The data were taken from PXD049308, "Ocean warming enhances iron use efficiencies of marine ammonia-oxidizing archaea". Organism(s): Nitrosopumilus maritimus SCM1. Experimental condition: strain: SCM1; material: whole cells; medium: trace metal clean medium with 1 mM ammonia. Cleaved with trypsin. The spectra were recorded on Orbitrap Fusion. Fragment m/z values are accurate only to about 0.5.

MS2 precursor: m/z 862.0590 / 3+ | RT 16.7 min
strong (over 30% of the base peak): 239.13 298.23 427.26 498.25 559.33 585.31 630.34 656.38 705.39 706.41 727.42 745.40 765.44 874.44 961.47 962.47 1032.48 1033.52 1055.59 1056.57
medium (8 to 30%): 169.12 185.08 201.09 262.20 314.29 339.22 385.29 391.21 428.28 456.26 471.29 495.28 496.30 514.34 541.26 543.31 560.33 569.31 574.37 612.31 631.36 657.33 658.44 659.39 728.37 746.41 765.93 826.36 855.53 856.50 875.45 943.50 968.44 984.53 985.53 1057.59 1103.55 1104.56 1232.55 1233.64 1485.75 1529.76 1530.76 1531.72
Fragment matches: [(559.33, "y5"), (961.47, "y9"), (1032.48, "y10"), (1055.59, "b11"), (630.34, "y6"), (962.47, "y9 isotope"), (745.40, "y7"), (656.38, "b7"), (874.44, "y8"), (727.42, "b8"), (1033.52, "y10 isotope"), (1056.57, "b11 isotope"), (765.44, "y15(2+)"), (585.31, "b6"), (984.53, "b10"), (855.53, "b9"), (1103.55, "y11"), (1530.76, "y15 isotope"), (560.33, "y5 isotope"), (1529.76, "y15"), (262.20, "y2"), (1104.56, "y11 isotope"), (631.36, "y6 isotope"), (496.30, "b5-H2O"), (514.34, "b5"), (185.08, "b2"), (985.53, "b10 isotope"), (657.33, "b7 isotope"), (746.41, "y7 isotope"), (314.29, "b3"), (612.31, "b13(2+) or y6-H2O"), (391.21, "y3"), (541.26, "y5-H2O"), (1232.55, "y12"), (875.45, "y8 isotope"), (943.50, "y9-H2O"), (385.29, "b4"), (1233.64, "y12 isotope")]
Possible identities:
1) LAEAEAAAQEAPAEEAASEDAPAEDK: very strong, 99%
Mods: none; Formula: C106H166N28O47; Calculated monoisotopic mass: 2583.1460 Da; Error: +3.5 ppm; Explained intensity: 66%; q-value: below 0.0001; Protein match: 30S ribosomal protein S24e (Nmar_0535, A9A218); Organism: Nitrosopumilus maritimus; Measured neutral mass: 2583.155 Da; Order not shown by the fragments: L1-A2, P12-E14, P22-A23, D25-K26